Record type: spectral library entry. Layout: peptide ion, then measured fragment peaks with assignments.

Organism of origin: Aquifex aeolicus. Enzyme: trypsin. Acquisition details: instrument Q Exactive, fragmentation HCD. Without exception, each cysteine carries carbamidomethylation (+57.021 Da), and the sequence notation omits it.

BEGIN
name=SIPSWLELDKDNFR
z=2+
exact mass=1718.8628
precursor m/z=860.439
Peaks
157.097 = 3 (internal-PS-CO) / 159.092 = 12 (W immonium) / 167.081 = 1 (internal-PS-H2O) / 173.128 = 21 (a2) / 175.119 = 3 (y1) /
185.092 = 8 (internal-PS) / 201.123 = 5 (b2) / 215.138 = 1 / 258.145 = 1 / 272.176 = 2 (internal-WL-CO) /
274.118 = 2 (internal-SW) / 284.101 = 1 / 300.169 = 1 (internal-WL) / 322.186 = 1 (y2) / 327.166 = 2 /
345.155 = 2 / 353.160 = 9 (internal-PSW-H2O) / 371.171 = 10 (internal-PSW) / 398.202 = 2 / 429.213 = 1 (internal-WLE) /
436.230 = 9 (y3) / 440.251 = 1 / 456.259 = 4 / 466.248 = 1 / 483.292 = 2 /
484.254 = 5 (internal-IPSW) / 511.287 = 4 / 518.756 = 1 (y8++) / 535.268 = 1 / 551.255 = 4 (y4) /
553.269 = 2 / 575.299 = 3 (y9++) / 613.298 = 5 (internal-PSWLE) / 624.370 = 3 / 659.828 = 2 (y10-NH3++) /
666.355 = 1 (b6-H2O) / 668.337 = 13 (y10++) / 679.352 = 14 (y5) / 695.411 = 2 / 698.384 = 1 /
702.850 = 1 (y11-H2O++) / 707.841 = 1 / 711.853 = 10 (y11++) / 716.847 = 2 / 726.378 = 2 (internal-PSWLEL) /
751.375 = 7 (y12-H2O++) / 756.469 = 4 / 760.379 = 100 (y12++) / 794.378 = 14 (y6) / 841.410 = 4 /
887.503 = 1 / 907.462 = 16 (y7) / 931.431 = 1 / 1018.490 = 2 (y8-H2O) / 1019.481 = 2 (y8-NH3) /
1034.565 = 1 / 1036.504 = 25 (y8) / 1084.536 = 2 / 1149.589 = 22 (y9) / 1335.666 = 7 (y10) /
1389.708 = 1 / 1421.703 = 1 / 1422.703 = 7 (y11) / 1519.752 = 20 (y12)
END
Reliability: 0.99

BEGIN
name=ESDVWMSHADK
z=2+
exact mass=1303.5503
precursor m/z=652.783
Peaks
159.091 = 11 (W immonium) / 167.056 = 7 / 178.790 = 4 / 187.108 = 5 / 191.102 = 11 /
215.139 = 11 / 229.119 = 4 / 239.096 = 11 / 271.177 = 12 / 278.113 = 21 /
285.010 = 10 / 286.177 = 4 / 296.089 = 7 / 296.132 = 5 / 299.063 = 8 /
299.172 = 24 / 304.185 = 6 / 310.177 = 6 / 311.178 = 7 / 314.098 = 11 (b3-H2O) /
321.154 = 30 / 332.109 = 17 (b3) / 333.178 = 6 (y3) / 342.204 = 6 / 343.205 = 9 /
349.151 = 100 / 355.070 = 29 / 359.029 = 21 / 360.028 = 15 / 361.026 = 7 /
362.018 = 4 / 385.171 = 8 / 389.217 = 6 / 413.162 = 6 (b4-H2O) / 417.212 = 13 /
423.262 = 4 / 424.263 = 10 / 430.091 = 5 / 432.188 = 18 / 434.240 = 46 /
450.196 = 8 / 462.235 = 26 / 470.239 = 9 (y4) / 535.289 = 6 / 545.272 = 7 /
557.267 = 18 (y5) / 563.285 = 9 / 599.245 = 6 (b5-H2O) / 634.320 = 7 / 643.774 = 7 (precursor-H2O++) /
688.310 = 25 (y6) / 874.386 = 52 (y7) / 876.386 = 7 / 886.772 = 5 / 973.464 = 6 (y8) /
1088.489 = 8 (y9)
END
Reliability: 0.99